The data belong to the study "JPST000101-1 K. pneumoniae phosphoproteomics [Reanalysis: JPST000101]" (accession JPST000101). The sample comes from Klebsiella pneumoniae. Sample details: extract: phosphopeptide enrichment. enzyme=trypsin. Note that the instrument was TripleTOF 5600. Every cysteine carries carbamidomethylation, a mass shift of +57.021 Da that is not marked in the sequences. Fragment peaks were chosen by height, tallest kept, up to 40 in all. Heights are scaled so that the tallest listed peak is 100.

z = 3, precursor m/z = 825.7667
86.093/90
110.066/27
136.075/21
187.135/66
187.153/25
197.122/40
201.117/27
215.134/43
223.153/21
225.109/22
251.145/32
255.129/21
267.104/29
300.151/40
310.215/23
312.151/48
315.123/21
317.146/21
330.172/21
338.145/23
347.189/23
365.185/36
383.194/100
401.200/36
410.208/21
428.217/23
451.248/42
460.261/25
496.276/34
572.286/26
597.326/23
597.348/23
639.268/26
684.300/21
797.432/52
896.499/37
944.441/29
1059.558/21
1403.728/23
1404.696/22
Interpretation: ADITLISGSTLGSAEYVAEHLAEK 0.90
Modified residues: none
Chemical formula: C108H175N27O39
Calculated mass: 2474.2540 Da
Matched intensity: 36%
Explained peaks: 86.09 Imm-L/I; 136.08 Imm-Y; 300.15 b3; 330.17 y3-NH3; 338.15 int. AEH; 347.19 y3; 383.19 b4-H2O; 401.20 b4; 496.28 b5-H2O; 597.33 y5; 896.50 y8; 1059.56 y9